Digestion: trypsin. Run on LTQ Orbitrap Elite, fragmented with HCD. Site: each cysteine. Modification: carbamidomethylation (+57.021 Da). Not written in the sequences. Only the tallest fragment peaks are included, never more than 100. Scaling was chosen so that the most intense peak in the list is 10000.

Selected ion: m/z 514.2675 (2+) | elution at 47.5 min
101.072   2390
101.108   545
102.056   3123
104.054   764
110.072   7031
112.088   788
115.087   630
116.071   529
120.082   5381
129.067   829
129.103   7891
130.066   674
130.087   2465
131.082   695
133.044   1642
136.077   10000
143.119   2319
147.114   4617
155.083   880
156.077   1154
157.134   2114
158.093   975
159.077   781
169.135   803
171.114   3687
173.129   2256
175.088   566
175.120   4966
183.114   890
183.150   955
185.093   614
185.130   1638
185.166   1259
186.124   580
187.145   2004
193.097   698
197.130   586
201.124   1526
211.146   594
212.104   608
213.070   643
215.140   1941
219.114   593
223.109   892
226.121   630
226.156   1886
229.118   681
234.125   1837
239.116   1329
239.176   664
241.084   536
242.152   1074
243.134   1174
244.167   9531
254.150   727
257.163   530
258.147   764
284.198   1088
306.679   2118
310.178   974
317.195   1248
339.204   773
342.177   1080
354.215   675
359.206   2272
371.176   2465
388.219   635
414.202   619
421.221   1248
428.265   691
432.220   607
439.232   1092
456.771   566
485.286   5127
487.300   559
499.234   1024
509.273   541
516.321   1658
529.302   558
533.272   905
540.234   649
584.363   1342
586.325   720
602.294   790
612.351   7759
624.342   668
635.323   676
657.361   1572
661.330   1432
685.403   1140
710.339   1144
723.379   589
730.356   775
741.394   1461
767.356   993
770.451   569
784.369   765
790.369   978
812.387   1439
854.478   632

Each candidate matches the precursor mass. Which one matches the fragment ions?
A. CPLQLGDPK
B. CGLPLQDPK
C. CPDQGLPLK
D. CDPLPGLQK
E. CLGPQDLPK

Answer: A
How many b and y ions does each candidate match? 8 for A, 3 for B, 2 for C, 1 for D and 3 for E.

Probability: 0.99
Ion assignments:
y(2) 244.17
y(1)-H2O 129.10
y(1) 147.11
y(1)-NH3 130.09
b(3) 371.18
imm Q 101.07
y(2)-H2O 226.16
a(1) 133.04
y(6) 657.36
b(4) 499.23
b(7) 784.37
y(7) 770.45
y(5) 529.30
imm K 101.11
Probable second peptide in the scan: VAIEPGVPSR (2+, m/z 512.80): b(2) 171.11, y(1) 175.12, b(3) 284.20, y(3) 359.21, y(6) 612.35, y(7) 741.39, y(8) 854.48